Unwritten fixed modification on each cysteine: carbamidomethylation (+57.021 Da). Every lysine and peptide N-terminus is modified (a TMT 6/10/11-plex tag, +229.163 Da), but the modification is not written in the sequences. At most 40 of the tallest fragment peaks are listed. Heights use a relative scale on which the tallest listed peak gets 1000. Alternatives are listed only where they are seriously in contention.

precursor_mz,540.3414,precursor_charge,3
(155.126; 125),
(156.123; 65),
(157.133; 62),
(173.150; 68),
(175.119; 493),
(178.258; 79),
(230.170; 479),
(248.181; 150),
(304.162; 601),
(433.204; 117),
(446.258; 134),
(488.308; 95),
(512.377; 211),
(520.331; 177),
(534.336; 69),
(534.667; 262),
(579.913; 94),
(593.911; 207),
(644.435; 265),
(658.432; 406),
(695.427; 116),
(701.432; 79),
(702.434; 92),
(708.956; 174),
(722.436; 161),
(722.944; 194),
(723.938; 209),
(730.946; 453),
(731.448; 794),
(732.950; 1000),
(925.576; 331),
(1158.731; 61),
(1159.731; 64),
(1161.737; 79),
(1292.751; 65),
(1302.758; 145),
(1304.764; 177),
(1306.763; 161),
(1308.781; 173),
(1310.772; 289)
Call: KKLEEER (leaning, 80%) or KKIEEER (doubtful, 15%)
These differ only by I and L, which have the same mass.
Annotation for the first candidate:
ion	m/z
y1	175.119
tag ion	230.170
y2	304.162
y3	433.204
parent-H2O+++	534.336
parent-NH3+++	534.667
b4++	593.911
b5++	658.432

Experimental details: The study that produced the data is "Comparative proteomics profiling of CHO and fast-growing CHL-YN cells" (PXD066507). Sample species: Cricetulus griseus. Conditions of this sample: tmt channels: CHO-K1-IgG cells, CHL-YN-IgG cells, lung tissue (triplicates); fraction: 12. The sample was digested using trypsin. Spectra were acquired by HCD fragmentation; the instrument was Orbitrap Fusion Lumos.